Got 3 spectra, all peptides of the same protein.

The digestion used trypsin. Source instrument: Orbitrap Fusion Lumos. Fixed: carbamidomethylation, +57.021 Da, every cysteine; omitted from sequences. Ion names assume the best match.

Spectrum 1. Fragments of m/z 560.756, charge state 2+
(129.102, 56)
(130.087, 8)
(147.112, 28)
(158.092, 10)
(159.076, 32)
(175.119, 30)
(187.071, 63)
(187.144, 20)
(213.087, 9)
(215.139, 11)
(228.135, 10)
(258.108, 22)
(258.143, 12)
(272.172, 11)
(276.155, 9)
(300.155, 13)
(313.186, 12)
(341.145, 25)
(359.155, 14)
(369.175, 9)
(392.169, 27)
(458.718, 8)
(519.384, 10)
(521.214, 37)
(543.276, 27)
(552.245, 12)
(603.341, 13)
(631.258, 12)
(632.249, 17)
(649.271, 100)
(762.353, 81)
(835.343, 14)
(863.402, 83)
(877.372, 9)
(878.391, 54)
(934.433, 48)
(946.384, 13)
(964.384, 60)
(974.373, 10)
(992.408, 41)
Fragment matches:
175.119 → y1
392.169 → y3
521.214 → y4
649.271 → y5
762.353 → y6
863.402 → y7
934.433 → y8
187.071 → b2
258.108 → b3
359.155 → b4
946.384 → b9
158.092 → y1-17
631.258 → y5-18
632.249 → y5-17
458.718 → y8-18^2
341.145 → b4-18
159.076 → a2
552.245 → parent-17^2
187.144 → int(TL-28)
215.139 → int(TL)
First choice: DAATLQEGCR
Certainty: firm, 99%

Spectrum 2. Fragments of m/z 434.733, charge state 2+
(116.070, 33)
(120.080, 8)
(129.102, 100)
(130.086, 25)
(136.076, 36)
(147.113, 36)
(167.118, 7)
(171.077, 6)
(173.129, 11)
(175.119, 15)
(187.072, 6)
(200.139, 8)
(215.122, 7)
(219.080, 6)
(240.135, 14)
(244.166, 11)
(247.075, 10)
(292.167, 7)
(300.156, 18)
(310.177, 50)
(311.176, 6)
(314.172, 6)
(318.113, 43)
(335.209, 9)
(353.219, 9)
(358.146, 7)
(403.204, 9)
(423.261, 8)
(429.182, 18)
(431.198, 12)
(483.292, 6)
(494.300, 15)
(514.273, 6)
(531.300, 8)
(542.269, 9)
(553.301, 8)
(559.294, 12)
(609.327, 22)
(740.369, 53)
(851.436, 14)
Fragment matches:
147.113 → y1
310.177 → y2
423.261 → y3
494.300 → y4
609.327 → y5
740.369 → y6
559.294 → b5
129.102 → y1-18
130.086 → y1-17
292.167 → y2-18
358.146 → b3-17
429.182 → b4-17
542.269 → b5-17
531.300 → a5
187.072 → int(DA)
219.080 → int(MD-28)
247.075 → int(MD)
300.156 → int(DAL)
318.113 → int(MDA)
431.198 → int(MDAL)
136.076 → imm(Y)
First choice: KMDALYK
Certainty: firm, 99%

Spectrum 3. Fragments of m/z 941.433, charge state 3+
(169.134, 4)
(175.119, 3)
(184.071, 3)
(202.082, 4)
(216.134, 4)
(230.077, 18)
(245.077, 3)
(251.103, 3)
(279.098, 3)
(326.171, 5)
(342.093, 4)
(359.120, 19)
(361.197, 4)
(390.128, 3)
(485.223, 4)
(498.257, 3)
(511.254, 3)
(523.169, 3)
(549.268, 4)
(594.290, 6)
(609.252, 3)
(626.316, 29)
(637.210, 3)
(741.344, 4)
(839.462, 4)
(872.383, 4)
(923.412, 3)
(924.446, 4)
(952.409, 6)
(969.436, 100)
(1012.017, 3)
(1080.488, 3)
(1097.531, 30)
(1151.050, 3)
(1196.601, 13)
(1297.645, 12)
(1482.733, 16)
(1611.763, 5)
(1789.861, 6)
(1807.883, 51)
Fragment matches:
175.119 → y1
361.197 → y2
498.257 → y3
626.316 → y4
741.344 → y5
872.383 → y6
969.436 → y7
485.223 → y7^2
1097.531 → y8
549.268 → y8^2
1196.601 → y9
1297.645 → y10
1482.733 → y12
1611.763 → y13
1807.883 → y15
1012.017 → y17^2
1151.050 → y19^2
230.077 → b2
359.120 → b3
637.210 → b5
952.409 → y7-17
342.093 → b3-17
202.082 → a2
216.134 → int(SK)
245.077 → int(DE)
251.103 → int(YS)
279.098 → int(YD)
326.171 → int(PVE)
511.254 → int(PVEGQ)
523.169 → int(DEYD)
First choice: NDEYDYSKPVEGQTVKPMDQHWR
Certainty: firm, 99%

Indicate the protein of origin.
succinate dehydrogenase (g.20517, A0A1B6EZ12, Cuerna arida).

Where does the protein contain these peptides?
DAATLQEGCR (188-197), KMDALYK (198-204), NDEYDYSKPVEGQTVKPMDQHWR (261-283).

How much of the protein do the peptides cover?
12% of the sequence (40 out of 324 residues).